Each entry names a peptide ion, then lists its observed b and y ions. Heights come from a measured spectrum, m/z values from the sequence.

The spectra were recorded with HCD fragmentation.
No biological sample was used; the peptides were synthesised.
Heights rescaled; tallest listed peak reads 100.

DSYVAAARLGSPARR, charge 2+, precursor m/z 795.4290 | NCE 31
175.119	100	y1
331.220	1	y2
366.130	3	b3
456.778	1	y8++
465.198	1	b4
527.815	1	y10++
536.235	1	b5
586.342	1	y5
607.272	1	b6
612.868	1	y12++
643.363	1	y6
694.399	2	y13++
708.373	19	b14++
737.916	48	y14++
834.410	2	b8
947.495	1	b9
1004.516	1	b10
1259.638	2	b13
1415.739	24	b14

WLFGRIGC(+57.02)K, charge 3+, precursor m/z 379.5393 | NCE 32
147.113	41	y1
307.143	15	y2
317.179	3	y5++
345.689	46	y6++
364.165	18	y3
419.224	95	y7++
475.766	34	y8++
477.249	12	y4
633.350	4	y5
690.372	100	y6
837.440	73	y7

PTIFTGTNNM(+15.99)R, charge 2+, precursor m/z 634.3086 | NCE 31
175.119	5	y1
199.108	87	b2
312.192	38	b3
322.154	2	y2
405.182	3	y7++
436.197	3	y3
459.260	13	b4
478.716	5	y8++
535.258	1	y9++
550.240	6	y4
560.308	5	b5
651.288	11	y5
708.309	60	y6
809.357	84	y7
956.425	100	y8
1069.510	44	y9
1170.557	22	y10